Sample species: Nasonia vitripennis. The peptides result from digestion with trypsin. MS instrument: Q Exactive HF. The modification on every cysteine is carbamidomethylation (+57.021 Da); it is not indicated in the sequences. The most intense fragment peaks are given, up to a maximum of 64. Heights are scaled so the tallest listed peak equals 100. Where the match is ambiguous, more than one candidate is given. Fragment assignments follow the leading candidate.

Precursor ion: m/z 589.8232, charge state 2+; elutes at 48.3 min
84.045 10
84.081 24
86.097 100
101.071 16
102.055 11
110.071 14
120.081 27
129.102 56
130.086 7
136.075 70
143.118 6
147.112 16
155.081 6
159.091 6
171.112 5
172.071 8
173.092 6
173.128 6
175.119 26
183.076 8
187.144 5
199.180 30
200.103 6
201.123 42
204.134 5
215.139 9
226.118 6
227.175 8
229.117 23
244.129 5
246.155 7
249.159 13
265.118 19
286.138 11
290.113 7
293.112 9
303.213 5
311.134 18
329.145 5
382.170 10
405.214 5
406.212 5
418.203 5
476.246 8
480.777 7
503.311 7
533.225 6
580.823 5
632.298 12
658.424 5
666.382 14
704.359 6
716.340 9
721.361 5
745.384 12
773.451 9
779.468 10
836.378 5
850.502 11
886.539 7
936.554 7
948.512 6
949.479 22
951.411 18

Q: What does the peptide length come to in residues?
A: A total of 11 residues.

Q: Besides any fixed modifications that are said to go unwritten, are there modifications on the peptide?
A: Nope.

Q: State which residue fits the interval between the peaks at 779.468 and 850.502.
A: A difference of 71.034 is observed; it matches alanine (A), residue mass 71.037.

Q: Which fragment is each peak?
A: y1+ 147.11 | y6+ 666.38 | y7+ 779.47 | y8+ 850.50 | b3+ 329.15 | y1-H2O+ 129.10 | y1-NH3+ 130.09 | y9-H2O++ 480.78 | b2-H2O+ 183.08 | b3-H2O+ 311.13 | b4-H2O+ 382.17 | a1+ 102.06 | a2+ 173.09 | precursor-H2O++ 580.82 | internal TAA-H2O 226.12 | internal TAA 244.13 | internal QALY 476.25 | imm E-H2O 84.05 | imm K-NH3 84.08 | imm L/I 86.10 | imm Q 101.07 | imm Y 136.08

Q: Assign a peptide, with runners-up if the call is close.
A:
1. EAQALYTAALK	near certain
Another precursor seems to contribute: VEGFIVDQDR/2 at m/z 589.29, with y1+ 175.12 | b2+ 229.12 | b3+ 286.14 | y3+ 418.20 | y5+ 632.30 | y6+ 745.38 | y8+ 949.48